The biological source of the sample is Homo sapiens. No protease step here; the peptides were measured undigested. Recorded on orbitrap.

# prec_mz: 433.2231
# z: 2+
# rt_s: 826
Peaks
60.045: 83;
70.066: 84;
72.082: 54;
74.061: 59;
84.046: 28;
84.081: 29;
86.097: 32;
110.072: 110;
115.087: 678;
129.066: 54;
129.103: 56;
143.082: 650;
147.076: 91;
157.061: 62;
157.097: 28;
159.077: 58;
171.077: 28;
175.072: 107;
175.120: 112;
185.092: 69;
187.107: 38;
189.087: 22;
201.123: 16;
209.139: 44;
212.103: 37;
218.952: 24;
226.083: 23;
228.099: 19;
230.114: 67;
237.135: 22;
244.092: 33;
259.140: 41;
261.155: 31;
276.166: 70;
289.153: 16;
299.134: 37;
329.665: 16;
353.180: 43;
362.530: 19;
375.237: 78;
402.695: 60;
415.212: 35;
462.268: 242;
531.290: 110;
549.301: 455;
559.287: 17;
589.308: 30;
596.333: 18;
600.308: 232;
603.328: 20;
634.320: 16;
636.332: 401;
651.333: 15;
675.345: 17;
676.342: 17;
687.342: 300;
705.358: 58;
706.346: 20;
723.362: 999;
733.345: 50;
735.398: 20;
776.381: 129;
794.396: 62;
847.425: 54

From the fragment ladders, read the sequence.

The precursor ion (m/z 433.2231, charge 2+) has a neutral mass of 864.432 Da.

The y ladder begins at 19.018 (water plus a proton) and is read from the C-terminus:
y1 175.120: +156.102 = R
y2 276.166: +101.046 = T
y3 375.237: +99.071 = V
y4 462.268: +87.031 = S
y5 549.301: +87.033 = S
y6 636.332: +87.031 = S
y7 723.362: +87.030 = S
y8 794.396: +71.034 = A
The gap from the last y ion to the whole peptide (MH+) is 71.04, which corresponds to A

Start at 1.007 (a proton) and follow the b series from the N-terminus:
b2 143.082: +142.075 = perhaps A + A
b3 230.114: +87.032 = S

AASSSSVTR matches; calculated mass 864.430 Da.

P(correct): 0.99
Matched peaks:
60.045  immonium S
72.082  immonium V
74.061  immonium T
115.087  a2
143.082  b2
147.076  int. SS-CO
157.061  int. SS-H2O
159.077  int. AS
175.072  int. SS
175.120  y1
187.107  int. SV
201.123  int. VT
212.103  b3-H2O
230.114  b3
259.140  y2-NH3
276.166  y2
299.134  b4-H2O
353.180  y7-H2O 2+
375.237  y3
462.268  y4
531.290  y5-H2O
549.301  y5
636.332  y6
705.358  y7-H2O
706.346  y7-NH3
723.362  y7
776.381  y8-H2O
794.396  y8